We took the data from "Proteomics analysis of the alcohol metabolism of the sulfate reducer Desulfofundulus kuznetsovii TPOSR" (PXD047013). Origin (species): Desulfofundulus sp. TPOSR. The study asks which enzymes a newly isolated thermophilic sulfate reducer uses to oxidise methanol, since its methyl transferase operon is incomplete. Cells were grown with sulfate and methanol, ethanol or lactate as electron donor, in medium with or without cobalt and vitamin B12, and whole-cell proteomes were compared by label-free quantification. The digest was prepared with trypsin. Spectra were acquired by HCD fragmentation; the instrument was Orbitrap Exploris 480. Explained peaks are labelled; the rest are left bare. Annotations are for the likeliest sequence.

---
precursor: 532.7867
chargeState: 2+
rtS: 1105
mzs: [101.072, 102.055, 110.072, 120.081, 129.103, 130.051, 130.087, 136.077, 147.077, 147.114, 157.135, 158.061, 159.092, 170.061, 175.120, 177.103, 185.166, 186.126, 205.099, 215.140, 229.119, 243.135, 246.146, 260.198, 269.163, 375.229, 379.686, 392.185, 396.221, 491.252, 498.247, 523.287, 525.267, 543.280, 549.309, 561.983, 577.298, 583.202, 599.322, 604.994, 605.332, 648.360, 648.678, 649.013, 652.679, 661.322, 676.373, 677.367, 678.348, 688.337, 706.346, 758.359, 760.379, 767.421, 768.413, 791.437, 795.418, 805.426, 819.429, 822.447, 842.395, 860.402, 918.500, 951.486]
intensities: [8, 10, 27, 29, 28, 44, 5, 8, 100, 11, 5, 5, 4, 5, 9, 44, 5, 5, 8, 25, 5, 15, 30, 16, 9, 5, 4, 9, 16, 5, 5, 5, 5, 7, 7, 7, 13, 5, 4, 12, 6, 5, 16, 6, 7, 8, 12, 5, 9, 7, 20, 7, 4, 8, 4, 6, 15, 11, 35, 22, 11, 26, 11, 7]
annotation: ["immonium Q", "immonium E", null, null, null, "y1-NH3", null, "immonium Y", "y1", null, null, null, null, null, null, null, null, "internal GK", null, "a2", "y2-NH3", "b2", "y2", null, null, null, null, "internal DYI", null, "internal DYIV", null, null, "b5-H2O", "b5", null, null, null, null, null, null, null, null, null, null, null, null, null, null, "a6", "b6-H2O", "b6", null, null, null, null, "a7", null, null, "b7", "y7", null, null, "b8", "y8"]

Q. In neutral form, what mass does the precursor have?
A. It is 1063.559 Da, since (m/z − 1.00728) × 2 gives that value.

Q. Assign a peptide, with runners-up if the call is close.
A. LEGKDYIVQ, 0.99

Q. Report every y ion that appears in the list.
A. y1, y2, y7 and y8.